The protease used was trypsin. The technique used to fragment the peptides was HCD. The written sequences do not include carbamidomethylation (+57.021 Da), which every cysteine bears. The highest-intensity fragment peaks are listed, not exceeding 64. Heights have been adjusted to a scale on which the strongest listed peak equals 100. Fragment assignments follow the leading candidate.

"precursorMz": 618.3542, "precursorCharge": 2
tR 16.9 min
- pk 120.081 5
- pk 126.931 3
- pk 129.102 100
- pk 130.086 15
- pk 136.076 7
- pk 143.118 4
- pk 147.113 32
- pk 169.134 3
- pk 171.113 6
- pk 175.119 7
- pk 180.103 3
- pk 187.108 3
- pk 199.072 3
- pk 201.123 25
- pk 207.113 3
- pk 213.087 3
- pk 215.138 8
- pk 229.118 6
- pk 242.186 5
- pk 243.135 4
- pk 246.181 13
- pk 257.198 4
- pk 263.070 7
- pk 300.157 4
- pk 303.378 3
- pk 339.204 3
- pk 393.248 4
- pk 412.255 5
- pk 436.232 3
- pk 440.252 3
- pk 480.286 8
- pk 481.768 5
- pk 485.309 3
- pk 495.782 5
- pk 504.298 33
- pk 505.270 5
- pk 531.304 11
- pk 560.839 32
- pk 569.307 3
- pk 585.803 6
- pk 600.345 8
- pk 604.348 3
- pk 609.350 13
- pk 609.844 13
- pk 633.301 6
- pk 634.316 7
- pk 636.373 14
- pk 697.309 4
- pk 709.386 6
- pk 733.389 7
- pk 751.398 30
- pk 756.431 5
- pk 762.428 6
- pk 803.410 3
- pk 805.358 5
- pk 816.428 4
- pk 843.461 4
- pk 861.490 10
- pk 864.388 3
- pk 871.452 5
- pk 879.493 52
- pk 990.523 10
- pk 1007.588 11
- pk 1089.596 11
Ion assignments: 120.081 (imm(F)); 129.102 (y1-18); 130.086 (y1-17); 147.113 (y1); 187.108 (VS internal); 201.123 (a2); 229.118 (b2); 242.186 (LK internal); 246.181 (y2); 257.198 (KK internal); 339.204 (b3-18); 393.248 (y3); 440.252 (y8^2); 480.286 (y4); 485.309 (b4); 495.782 (y9-17^2); 504.298 (y9^2); 560.839 (y10^2); 609.350 (prec-18^2); 609.844 (prec-17^2); 636.373 (y6); 733.389 (y7-18); 751.398 (y7); 756.431 (b7); 843.461 (b8); 861.490 (y8-18); 879.493 (y8); 990.523 (b9); 1007.588 (y9); 1089.596 (b10)
ID: DLKKDGVSFVK (0.99)
Precursor mass error: +1.4 ppm; Explained intensity: 74%; Observed mass: 1234.694 Da